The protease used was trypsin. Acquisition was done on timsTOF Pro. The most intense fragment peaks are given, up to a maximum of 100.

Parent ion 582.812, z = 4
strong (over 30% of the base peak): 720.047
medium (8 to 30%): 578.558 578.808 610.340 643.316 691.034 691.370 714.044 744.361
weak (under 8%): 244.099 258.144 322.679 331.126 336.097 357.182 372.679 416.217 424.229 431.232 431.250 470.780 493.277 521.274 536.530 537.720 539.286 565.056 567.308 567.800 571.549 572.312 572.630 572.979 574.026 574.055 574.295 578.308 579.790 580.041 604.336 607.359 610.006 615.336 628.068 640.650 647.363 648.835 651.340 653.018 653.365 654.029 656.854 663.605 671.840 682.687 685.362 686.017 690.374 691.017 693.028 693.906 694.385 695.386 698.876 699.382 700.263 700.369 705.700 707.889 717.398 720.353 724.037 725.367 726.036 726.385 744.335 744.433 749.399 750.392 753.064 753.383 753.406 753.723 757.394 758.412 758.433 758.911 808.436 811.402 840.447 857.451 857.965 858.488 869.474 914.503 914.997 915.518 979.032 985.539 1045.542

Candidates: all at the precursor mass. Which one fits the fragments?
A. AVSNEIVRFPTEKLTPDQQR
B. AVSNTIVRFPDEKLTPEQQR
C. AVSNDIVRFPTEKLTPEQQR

Option: A; peptide: AVSNEIVRFPTEKLTPDQQR.

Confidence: very high
Labelled peaks: 720.05 (y18³⁺); 643.32 (y5); 691.37 (y17³⁺ isotope); 744.36 (y6); 578.56 (precursor-NH3⁴⁺); 578.81 (precursor-NH3⁴⁺ isotope); 691.03 (y17³⁺); 857.45 (y7); 578.31 (precursor-H2O⁴⁺); 656.85 (y11²⁺); 753.06 (y19³⁺); 610.01 (y15³⁺); 493.28 (y8²⁺); 653.02 (y16³⁺); 331.13 (internal SNE); 915.00 (y15²⁺ isotope); 857.97 (y14²⁺); 572.31 (y14³⁺); 979.03 (y16²⁺); 431.23 (y3); 808.44 (y13²⁺); 914.50 (y15²⁺); 258.14 (b3); 565.06 (y19⁴⁺); 985.54 (y8); 539.29 (y13³⁺); 372.68 (y6²⁺); 869.47 (b8)